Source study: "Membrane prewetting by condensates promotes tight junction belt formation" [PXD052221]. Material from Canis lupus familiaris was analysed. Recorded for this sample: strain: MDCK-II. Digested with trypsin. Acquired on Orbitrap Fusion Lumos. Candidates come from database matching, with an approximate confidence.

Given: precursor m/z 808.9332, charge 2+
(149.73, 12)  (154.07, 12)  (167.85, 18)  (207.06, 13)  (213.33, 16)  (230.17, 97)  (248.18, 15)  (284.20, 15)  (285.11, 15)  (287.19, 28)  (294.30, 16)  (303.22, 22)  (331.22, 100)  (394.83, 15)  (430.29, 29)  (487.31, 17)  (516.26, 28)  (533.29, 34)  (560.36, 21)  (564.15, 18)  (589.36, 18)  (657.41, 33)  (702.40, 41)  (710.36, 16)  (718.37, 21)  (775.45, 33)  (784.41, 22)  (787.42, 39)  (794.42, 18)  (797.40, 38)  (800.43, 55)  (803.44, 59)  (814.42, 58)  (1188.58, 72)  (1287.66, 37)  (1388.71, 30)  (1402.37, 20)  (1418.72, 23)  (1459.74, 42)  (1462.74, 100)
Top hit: [+229.1629]-TVGTNTPPSPGFGR
Certainty: fairly confident
Monoisotopic mass: 1615.8521 Da
Explained intensity: 42%
Backbone bonds with an ion: 6 of 13
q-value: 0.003
Measured neutral mass: 1615.852 Da
Explained peaks:
* 230.17 = cleaved tag
* 303.22 = a1
* 331.22 = b1
* 430.29 = b2
* 487.31 = b3
* 516.26 = y5-NH3
* 533.29 = y5
* 702.40 = b5
* 775.45 = a6
* 797.40 = y8-NH3
* 803.44 = b6
* 814.42 = y8